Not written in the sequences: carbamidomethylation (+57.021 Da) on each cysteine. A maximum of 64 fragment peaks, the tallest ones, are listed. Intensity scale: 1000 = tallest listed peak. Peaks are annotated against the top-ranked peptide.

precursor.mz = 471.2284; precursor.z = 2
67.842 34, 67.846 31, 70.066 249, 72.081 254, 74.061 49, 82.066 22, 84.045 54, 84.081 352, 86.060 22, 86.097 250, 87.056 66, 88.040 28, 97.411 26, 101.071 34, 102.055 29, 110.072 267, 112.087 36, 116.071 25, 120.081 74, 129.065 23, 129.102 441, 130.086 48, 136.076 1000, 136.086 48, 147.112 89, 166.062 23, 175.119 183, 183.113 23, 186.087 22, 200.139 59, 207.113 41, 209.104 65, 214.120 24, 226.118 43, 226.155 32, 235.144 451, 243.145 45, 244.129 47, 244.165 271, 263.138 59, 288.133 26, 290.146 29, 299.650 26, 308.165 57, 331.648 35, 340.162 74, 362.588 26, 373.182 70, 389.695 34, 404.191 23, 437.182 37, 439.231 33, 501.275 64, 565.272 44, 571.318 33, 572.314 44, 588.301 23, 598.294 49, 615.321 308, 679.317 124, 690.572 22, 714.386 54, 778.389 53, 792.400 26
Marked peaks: 72.081 -> immonium V | 84.081 -> immonium K-NH3 | 87.056 -> immonium N | 88.040 -> immonium D | 112.087 -> immonium R-NH3 | 136.076 -> immonium Y | 175.119 -> y1 | 235.144 -> a2 | 263.138 -> b2 | 290.146 -> y2 | 308.165 -> y5-CH4SO++ | 331.648 -> y5-NH3++ | 340.162 -> y5++ | 373.182 -> y3-CH4SO | 389.695 -> y6++ | 437.182 -> y3 | 439.231 -> precursor-CH4SO++ | 501.275 -> y4-CH4SO | 565.272 -> y4 | 615.321 -> y5-CH4SO | 679.317 -> y5 | 714.386 -> y6-CH4SO | 778.389 -> y6
Candidate: YVNKM[Oxidation]DR
Confidence in the match: 0.90
Modifications: oxidation on M5
Formula: C39H64N12O13S
Calculated mass: 940.4437 Da
Error: -1.5 ppm
Intensity explained: 55%
Bond coverage: 6 of 6
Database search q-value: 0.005
Measured neutral mass: 940.442 Da
Specificity: one end was not made by the enzyme
Order not fixed by the main ion series: none

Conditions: Peptides were generated by digestion with trypsin. Spectra were acquired by HCD fragmentation; the instrument was Q Exactive.